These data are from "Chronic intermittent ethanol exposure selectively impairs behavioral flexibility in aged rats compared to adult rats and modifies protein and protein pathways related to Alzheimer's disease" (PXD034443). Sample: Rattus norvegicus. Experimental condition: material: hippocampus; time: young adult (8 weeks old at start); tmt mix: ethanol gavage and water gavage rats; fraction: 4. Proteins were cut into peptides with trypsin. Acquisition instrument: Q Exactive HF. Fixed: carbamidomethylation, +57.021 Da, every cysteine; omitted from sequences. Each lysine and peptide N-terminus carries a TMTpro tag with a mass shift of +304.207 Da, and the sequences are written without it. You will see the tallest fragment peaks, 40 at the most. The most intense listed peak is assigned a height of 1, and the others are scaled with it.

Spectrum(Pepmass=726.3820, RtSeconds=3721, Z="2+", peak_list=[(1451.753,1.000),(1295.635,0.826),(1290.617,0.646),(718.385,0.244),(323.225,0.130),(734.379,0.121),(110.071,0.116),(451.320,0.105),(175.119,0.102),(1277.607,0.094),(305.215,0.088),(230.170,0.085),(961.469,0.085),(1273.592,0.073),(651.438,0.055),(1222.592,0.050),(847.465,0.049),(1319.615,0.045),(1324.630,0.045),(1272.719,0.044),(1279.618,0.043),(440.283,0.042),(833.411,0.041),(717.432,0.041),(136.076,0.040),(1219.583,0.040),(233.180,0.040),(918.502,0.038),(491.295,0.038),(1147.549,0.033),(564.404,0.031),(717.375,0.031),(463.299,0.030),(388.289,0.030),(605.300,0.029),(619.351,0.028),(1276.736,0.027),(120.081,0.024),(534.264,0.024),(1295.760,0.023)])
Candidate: WQDLASGGSAR
ID confidence: very strong
Alternatives: -
PTMs: only the fixed ones
Chemical formula: C56[13C]7H99N17[15N]2O20
Error: +0.4 ppm
Bonds covered: 6 of 10
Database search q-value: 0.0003
Protein: Cytochrome P450 4F4 (Cyp4f4, P51869)
Species: Rattus norvegicus
Order taken from the database: S6-A10
Annotation: {"y1+": 175.119, "y6+": 534.264, "y7+": 605.300, "y8+": 718.385, "y9+": 833.411, "y10+": 961.469, "b1+": 491.295, "b2+": 619.351, "b3+": 734.379, "b4+": 847.465, "b5+": 918.502, "a1+": 463.299, "precursor-H2O++": 717.375, "precursor+": 1451.753, "cleaved tag": 305.215}